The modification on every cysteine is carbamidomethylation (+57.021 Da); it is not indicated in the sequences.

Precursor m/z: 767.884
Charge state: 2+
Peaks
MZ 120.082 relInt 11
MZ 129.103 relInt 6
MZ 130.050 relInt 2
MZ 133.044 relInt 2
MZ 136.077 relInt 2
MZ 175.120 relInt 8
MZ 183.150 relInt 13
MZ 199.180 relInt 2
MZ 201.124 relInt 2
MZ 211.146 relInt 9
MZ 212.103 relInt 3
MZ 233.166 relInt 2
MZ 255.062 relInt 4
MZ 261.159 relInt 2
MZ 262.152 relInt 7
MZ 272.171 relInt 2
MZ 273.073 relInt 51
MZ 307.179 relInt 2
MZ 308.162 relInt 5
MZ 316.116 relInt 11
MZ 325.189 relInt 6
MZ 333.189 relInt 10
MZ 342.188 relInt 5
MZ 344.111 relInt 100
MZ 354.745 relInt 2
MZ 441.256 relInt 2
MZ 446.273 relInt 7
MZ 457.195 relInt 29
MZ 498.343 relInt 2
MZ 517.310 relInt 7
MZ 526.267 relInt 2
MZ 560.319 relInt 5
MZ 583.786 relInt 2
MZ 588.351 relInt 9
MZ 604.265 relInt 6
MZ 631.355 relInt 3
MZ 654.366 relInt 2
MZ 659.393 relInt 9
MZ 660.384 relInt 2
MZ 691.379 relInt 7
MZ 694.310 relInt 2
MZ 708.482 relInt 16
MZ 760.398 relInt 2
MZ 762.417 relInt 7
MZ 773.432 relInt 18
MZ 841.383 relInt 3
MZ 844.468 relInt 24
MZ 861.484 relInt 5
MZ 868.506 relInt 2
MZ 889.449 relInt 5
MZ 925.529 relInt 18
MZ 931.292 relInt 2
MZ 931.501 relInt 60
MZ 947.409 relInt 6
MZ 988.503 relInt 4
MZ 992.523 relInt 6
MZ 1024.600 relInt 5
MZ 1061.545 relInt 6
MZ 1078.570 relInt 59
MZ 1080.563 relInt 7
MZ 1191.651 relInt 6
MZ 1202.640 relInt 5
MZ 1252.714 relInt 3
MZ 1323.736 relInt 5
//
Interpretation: [+27.9949]-DEALFSANAAALASR, 85%; else another sequence or form, 15%
Mods: formylation on the N-terminus
Calculated monoisotopic mass: 1533.7423 Da
Matched intensity: 70%
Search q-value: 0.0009
Peaks accounted for: 120.08: imm. F; 175.12: y1; 233.17: int. LF-CO; 255.06: b2-H2O; 261.16: int. LF; 262.15: y2; 273.07: b2; 316.12: a3; 333.19: y3; 344.11: b3; 446.27: y4; 457.20: b4; 517.31: y5; 588.35: y6; 604.27: b5; 659.39: y7; 773.43: y8; 844.47: y9; 931.50: y10; 947.41: b9; 1061.55: y11-NH3; 1078.57: y11; 1191.65: y12

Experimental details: Derived from Arabidopsis thaliana. Sample details: strain: Col-0; genotype: wild type; material: seedlings (cotyledons); treatment: lincomycin; time: 6 days after sowing; extract: soluble protein fraction. Cleaved with trypsin. Recorded on Q Exactive.